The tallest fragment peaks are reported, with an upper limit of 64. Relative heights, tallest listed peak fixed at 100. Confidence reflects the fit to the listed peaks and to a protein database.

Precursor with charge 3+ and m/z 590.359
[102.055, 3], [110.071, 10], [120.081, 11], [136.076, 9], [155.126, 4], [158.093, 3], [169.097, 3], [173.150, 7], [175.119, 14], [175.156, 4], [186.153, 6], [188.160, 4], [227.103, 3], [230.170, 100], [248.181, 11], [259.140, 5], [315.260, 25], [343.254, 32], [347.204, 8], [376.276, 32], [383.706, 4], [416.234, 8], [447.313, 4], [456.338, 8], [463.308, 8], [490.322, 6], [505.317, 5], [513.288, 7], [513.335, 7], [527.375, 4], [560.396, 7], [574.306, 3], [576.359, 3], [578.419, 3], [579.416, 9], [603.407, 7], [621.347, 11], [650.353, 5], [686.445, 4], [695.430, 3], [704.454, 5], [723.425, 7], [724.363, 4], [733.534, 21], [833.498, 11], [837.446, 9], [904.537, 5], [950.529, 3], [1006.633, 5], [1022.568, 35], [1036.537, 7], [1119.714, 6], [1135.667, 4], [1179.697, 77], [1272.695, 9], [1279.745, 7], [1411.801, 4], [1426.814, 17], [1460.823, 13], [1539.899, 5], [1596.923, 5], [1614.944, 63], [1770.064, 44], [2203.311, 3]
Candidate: [TMT6plex]-IFC[Carbamidomethyl]LSADK[TMT6plex]K[TMT6plex]
Probability: 99%
Formula: C72[13C]12H140N15[15N]3O20S | Calculated mass: 1768.0526 Da | Intensity explained: 35% | Backbone bonds with an ion: 6 of 8 | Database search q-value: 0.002 | Protein: Destrin (DSTN, P60981) | Organism: Homo sapiens | Precursor neutral mass: 1768.055 Da | Order taken from the database: S5-D7
Identified fragments: {"120.081": "immonium F", "230.170": "tag ion", "315.260": "a1", "343.254": "b1", "376.276": "y1", "490.322": "b2", "650.353": "b3", "733.534": "y2", "1006.633": "y5", "1036.537": "b7", "1119.714": "y6", "1279.745": "y7", "1426.814": "y8"}

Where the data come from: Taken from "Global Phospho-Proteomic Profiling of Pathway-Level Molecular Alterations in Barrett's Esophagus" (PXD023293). The sample analysed here came from Homo sapiens. Sample details: material: esophageal biopsy; multiplexed: Barrett's esophagus, paired adjacent normal and non-Barrett's control biopsies. Peptides were generated by digestion with trypsin. The data come from Q Exactive HF-X. Multiply charged fragments may be listed at their singly charged m/z, since the data were charge-deconvoluted.